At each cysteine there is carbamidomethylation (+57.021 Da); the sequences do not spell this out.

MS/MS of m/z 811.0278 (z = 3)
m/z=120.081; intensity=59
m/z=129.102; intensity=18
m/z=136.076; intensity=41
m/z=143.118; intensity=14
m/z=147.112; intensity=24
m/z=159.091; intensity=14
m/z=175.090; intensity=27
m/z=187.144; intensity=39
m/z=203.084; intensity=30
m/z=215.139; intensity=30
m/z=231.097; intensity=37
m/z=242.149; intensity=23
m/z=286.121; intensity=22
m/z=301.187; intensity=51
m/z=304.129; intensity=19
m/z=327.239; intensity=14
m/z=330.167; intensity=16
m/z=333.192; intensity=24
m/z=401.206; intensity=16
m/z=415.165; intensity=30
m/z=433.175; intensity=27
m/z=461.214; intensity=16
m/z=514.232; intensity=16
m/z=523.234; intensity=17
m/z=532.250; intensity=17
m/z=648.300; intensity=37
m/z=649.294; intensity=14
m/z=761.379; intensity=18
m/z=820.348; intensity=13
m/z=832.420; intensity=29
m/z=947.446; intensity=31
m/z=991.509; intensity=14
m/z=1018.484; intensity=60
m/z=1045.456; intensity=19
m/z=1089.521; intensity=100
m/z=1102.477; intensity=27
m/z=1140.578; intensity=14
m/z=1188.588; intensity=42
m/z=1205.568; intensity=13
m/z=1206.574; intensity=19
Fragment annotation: 147.112 [y1 +K], 301.187 [y3 +PG], 461.214 [y4 +C], 532.250 [y5 +A], 820.348 [y7 +CQ], 1045.456 [y9 +PQ], 523.234 [y9++], 1102.477 [y10 +G], 215.139 [b2 +TI], 129.102 [y1-H2O], 187.144 [a2], 120.081 [Imm-F]
Proposed peptide: TIITSACCAGFFGPQCQACPGK (90%)
PTMs: only the fixed ones; Chemical formula: C102H159N29O32S4; Intensity explained: 30%; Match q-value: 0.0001; Neutral mass: 2430.062 Da; Stretches of unproven order: T1-I2, I3-F12, P14-Q15, C16-Q17, P20-G21

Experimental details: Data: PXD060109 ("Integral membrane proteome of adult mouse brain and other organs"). Sampled organism(s): Mus musculus. The sample: genotype: wild type; material: spleen; extract: integral membrane fraction (carbonate-extracted); time: adult. Digestion enzyme: trypsin.